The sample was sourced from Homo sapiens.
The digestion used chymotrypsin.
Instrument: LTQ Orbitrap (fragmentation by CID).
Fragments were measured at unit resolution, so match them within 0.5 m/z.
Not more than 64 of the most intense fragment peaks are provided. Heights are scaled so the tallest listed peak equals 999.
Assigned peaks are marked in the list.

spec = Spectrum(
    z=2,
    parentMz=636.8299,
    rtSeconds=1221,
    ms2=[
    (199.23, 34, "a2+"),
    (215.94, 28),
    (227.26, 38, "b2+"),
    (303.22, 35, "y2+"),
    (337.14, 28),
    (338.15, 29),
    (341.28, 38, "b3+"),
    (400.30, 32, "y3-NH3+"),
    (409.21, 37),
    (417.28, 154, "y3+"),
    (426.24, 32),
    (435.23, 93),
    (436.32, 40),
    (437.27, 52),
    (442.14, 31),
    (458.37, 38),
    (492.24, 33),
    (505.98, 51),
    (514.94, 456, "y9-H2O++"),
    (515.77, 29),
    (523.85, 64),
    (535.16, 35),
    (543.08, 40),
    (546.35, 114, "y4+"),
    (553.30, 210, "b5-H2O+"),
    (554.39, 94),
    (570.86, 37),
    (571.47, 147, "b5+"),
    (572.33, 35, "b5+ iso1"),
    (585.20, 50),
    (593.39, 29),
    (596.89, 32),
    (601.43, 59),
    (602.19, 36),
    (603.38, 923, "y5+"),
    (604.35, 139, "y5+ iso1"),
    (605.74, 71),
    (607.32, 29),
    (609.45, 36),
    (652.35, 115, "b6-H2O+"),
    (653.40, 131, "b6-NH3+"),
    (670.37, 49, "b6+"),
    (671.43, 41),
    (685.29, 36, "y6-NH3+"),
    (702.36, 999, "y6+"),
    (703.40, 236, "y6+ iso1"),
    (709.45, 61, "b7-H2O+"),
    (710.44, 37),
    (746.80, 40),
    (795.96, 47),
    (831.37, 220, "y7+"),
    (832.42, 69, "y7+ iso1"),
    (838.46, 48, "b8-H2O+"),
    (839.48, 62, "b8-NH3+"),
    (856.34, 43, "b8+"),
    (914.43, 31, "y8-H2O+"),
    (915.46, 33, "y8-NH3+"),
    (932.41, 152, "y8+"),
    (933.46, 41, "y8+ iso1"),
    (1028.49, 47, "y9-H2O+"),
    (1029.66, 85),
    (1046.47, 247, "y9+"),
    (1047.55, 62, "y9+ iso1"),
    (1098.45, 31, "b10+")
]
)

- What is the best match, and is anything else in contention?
  LLNTEVGENQR
Match confidence: 99%

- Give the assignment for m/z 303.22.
  m/z: 303.22 | Ion: y2+ | Description: the last 2 residues (QR), charge 1+

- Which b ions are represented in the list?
  b2, b3, b5, b6, b8 and b10.